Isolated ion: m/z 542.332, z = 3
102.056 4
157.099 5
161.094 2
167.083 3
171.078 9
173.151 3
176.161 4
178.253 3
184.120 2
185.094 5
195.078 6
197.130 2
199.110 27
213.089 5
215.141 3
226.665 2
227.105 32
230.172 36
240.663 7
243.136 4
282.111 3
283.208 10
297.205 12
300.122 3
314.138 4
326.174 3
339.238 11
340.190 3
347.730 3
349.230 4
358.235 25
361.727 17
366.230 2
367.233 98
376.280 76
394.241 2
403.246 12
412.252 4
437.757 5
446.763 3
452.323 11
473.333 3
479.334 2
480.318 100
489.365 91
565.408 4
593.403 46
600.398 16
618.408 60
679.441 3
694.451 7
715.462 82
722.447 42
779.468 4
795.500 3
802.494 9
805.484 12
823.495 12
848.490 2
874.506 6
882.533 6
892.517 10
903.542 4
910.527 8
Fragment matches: 376.280 is y1 +K[TMT6plex], 489.365 is y2 +I, 618.408 is y3 +E, 715.462 is y4 +P, 358.235 is y4²⁺, 802.494 is y5 +S, 903.542 is y6 +T, 367.233 is b1 +[TMT6plex]-H, 184.120 is b1²⁺, 480.318 is b2 +I, 240.663 is b2²⁺, 593.403 is b3 +L, 297.205 is b3²⁺, 722.447 is b4 +E, 361.727 is b4²⁺, 823.495 is b5 +T, 412.252 is b5²⁺, 910.527 is b6 +S, 600.398 is y3-H2O, 349.230 is y4-H2O²⁺, 805.484 is b5-H2O, 403.246 is b5-H2O²⁺, 892.517 is b6-H2O, 446.763 is b6-H2O²⁺, 339.238 is a1, 452.323 is a2, 565.408 is a3, 694.451 is a4, 795.500 is a5, 882.533 is a6, 157.099 is int SP-CO, 167.083 is int SP-H2O, 185.094 is int SP, 199.110 is int PE-CO, 215.141 is int LE-CO, 227.105 is int PE, 243.136 is int LE, 314.138 is int SPE, 340.190 is int PEI, 102.056 is Imm-E, 230.172 is tag ion
Top candidate: [TMT6plex]-HILETSPEIK[TMT6plex], 0.99
Mods: a TMT 6/10/11-plex tag on the N-terminus and a TMT 6/10/11-plex tag on K10
Formula: C68[13C]8H127N15[15N]2O21
Monoisotopic mass: 1623.9602 Da
Source protein: ATP-dependent helicase/nuclease subunit A (addA, B8FXD7)
Location: 767-776

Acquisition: Sample species: Desulfitobacterium hafniense DCB-2. Sample conditions: strain: DCB-2; material: cells; extract: OFF-Gel peptide fraction; fraction: 05. Enzyme: trypsin. Fragmentation was carried out by HCD, with Orbitrap Fusion Lumos as the instrument.